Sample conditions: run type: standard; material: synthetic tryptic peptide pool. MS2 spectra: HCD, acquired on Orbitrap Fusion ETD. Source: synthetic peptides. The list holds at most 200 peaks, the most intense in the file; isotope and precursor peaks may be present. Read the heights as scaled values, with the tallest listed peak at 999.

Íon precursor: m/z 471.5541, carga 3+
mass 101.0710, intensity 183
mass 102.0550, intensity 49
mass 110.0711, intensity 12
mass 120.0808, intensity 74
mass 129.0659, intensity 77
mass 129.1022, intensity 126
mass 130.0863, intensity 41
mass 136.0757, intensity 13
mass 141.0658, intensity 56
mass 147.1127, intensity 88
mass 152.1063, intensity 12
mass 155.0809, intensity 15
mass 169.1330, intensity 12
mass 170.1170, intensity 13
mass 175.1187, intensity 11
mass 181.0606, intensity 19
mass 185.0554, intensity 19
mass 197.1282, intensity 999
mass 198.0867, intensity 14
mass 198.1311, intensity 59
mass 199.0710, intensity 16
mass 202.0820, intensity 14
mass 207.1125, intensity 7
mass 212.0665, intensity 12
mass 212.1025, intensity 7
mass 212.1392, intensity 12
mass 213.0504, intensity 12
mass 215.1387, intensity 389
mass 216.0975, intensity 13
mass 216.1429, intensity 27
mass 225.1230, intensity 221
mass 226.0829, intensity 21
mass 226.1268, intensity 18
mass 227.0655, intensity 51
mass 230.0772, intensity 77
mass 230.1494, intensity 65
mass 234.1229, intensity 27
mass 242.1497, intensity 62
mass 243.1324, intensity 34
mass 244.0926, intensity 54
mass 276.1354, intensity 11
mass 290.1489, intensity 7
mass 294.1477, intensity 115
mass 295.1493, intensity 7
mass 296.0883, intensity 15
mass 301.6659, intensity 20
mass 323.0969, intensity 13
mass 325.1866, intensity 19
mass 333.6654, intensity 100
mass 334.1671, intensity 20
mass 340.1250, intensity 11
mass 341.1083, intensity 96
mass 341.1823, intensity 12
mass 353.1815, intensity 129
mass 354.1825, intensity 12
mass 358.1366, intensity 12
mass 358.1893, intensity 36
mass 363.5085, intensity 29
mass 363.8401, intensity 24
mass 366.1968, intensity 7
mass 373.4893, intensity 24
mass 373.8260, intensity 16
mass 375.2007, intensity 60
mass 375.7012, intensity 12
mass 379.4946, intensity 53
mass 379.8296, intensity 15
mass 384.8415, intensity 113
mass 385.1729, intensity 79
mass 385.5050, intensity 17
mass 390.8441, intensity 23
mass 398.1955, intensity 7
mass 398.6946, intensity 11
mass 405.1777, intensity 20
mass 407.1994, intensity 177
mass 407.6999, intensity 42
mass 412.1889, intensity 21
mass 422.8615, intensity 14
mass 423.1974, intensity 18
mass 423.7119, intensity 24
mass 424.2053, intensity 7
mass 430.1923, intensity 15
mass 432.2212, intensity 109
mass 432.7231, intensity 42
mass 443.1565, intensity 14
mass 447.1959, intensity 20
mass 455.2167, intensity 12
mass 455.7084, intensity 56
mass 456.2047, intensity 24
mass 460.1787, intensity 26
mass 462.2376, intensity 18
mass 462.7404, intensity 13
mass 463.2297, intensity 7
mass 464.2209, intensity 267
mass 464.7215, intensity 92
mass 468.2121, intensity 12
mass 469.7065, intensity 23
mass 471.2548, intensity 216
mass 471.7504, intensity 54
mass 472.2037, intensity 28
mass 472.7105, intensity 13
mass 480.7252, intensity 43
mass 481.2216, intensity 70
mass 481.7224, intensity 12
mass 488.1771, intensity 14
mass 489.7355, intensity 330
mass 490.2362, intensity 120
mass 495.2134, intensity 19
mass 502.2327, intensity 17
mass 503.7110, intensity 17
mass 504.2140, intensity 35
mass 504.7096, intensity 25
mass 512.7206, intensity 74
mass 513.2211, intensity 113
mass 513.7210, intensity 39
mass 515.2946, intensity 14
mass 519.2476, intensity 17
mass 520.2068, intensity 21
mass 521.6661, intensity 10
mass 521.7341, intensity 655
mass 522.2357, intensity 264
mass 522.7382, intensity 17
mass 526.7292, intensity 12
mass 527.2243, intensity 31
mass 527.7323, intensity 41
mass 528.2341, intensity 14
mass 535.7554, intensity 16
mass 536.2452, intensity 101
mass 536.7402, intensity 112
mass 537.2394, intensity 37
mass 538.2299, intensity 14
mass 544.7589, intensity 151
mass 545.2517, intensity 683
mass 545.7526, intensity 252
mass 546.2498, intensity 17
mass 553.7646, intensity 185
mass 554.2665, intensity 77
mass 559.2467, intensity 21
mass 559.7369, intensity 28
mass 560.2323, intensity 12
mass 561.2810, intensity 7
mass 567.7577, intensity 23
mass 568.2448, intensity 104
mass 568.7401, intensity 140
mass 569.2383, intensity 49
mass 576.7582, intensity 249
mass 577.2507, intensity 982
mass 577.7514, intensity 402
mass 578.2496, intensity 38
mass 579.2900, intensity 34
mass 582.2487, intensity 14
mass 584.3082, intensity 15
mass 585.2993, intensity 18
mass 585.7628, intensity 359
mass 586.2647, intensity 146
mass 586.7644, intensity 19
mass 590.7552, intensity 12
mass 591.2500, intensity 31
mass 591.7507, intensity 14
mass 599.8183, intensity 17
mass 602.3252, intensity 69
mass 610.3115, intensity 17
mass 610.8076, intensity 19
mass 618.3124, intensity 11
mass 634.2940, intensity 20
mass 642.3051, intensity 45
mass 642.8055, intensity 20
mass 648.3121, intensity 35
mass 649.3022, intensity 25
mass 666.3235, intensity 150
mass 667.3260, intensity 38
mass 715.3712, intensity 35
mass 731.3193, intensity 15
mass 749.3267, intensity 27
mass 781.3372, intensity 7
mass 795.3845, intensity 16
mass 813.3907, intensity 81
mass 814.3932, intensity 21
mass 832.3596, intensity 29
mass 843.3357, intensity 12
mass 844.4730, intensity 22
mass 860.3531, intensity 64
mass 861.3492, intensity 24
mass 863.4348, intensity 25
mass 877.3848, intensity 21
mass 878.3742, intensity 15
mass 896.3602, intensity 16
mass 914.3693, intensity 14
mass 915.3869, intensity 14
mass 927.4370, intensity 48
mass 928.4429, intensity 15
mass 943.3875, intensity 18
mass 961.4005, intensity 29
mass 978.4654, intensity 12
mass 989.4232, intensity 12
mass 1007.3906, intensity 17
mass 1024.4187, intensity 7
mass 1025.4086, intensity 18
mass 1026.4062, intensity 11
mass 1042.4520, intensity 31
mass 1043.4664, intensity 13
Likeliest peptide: ELQDNFSREM(+15.99)K - very high
Modifications: oxidation on M10
Formula: C58H93N17O22S
Precursor error: +0.2 ppm
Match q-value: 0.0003
Order not fixed by the main ion series: R8-E9
Ion assignments: 147.11 is y1, 294.15 is y2, 579.29 is y4, 290.15 is y4++, 666.32 is y5, 333.67 is y5++, 813.39 is y6, 407.20 is y6++, 927.44 is y7, 464.22 is y7++, 1042.45 is y8, 521.73 is y8++, 585.76 is y9++, 390.84 is y9+++, 642.31 is y10++, 243.13 is b2, 129.10 is y1-H2O, 130.09 is y1-NH3, 230.15 is y2-CH4SO, 276.14 is y2-H2O, 405.18 is y3-H2O, 515.29 is y4-CH4SO, 561.28 is y4-H2O, 602.33 is y5-CH4SO, 648.31 is y5-H2O, 649.30 is y5-NH3, 301.67 is y5-CH4SO++, 795.38 is y6-H2O, 375.20 is y6-CH4SO++, 398.20 is y6-H2O++, 863.43 is y7-CH4SO, 432.22 is y7-CH4SO++, 455.22 is y7-H2O++, 455.71 is y7-NH3++, 978.47 is y8-CH4SO, 489.74 is y8-CH4SO++, 513.22 is y8-NH3++, 553.76 is y9-CH4SO++, 576.76 is y9-H2O++, 577.25 is y9-NH3++, 610.31 is y10-CH4SO++, 225.12 is b2-H2O, 353.18 is b3-H2O, 468.21 is b4-H2O, 582.25 is b5-H2O, 102.06 is a1, 215.14 is a2, 202.08 is internal DN-CO, 216.10 is internal QD-CO, 230.08 is internal DN, 242.15 is internal LQ, 244.09 is internal QD, 358.14 is internal QDN, 101.07 is Imm-Q, 120.08 is Imm-F, 216.14 is a2 isotope, 226.13 is b2-H2O isotope, 295.15 is y2 isotope, 334.17 is y5++ isotope, 354.18 is b3-H2O isotope, 375.70 is y6-CH4SO++ isotope, 407.70 is y6++ isotope, 432.72 is y7-CH4SO++ isotope, 456.20 is y7-NH3++ isotope, 464.72 is y7++ isotope, 490.24 is y8-CH4SO++ isotope, 513.72 is y8-NH3++ isotope, 522.24 is y8++ isotope, 522.74 is y8++ 2nd isotope, 554.27 is y9-CH4SO++ isotope, 577.75 is y9-NH3++ isotope, 578.25 is y9-NH3++ 2nd isotope, 586.26 is y9++ isotope, 586.76 is y9++ 2nd isotope, 610.81 is y10-CH4SO++ isotope, 642.81 is y10++ isotope, 667.33 is y5 isotope, 814.39 is y6 isotope, 928.44 is y7 isotope, 1043.47 is y8 isotope